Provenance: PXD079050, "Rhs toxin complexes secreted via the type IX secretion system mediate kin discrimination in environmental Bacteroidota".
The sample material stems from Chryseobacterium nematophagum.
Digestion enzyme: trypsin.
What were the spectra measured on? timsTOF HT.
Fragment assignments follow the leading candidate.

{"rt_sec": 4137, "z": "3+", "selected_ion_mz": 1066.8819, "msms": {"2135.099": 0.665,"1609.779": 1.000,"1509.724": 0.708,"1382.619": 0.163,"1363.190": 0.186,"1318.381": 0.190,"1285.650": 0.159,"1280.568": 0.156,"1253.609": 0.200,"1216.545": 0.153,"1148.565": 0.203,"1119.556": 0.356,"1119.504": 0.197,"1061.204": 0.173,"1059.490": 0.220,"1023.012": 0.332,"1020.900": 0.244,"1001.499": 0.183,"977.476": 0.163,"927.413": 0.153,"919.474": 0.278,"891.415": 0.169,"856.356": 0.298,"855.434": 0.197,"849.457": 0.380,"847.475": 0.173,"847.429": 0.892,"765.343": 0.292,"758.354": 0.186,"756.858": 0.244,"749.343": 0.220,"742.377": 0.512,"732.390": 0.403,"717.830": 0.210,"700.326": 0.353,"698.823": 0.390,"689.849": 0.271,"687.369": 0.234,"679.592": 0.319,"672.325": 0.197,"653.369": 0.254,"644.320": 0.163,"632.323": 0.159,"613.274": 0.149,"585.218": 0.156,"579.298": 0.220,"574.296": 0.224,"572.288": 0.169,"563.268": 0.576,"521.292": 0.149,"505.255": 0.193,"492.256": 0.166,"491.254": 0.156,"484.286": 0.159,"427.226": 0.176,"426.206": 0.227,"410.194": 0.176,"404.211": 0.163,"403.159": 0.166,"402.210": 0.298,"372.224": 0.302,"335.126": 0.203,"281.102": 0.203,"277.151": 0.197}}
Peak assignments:
- y5, 563.27
- b6, 732.39
- b7, 847.43
- y9, 919.47
- precursor-NH3+++, 1061.20
- y11, 1119.56
- b11-NH3, 1216.55
- b13, 1509.72
Peptide matches:
1. LVEYNIDNGTNYLVVLGTTAEAATLSAEEK (60%)
2. something else (40%)
Observed mass: 3197.624 Da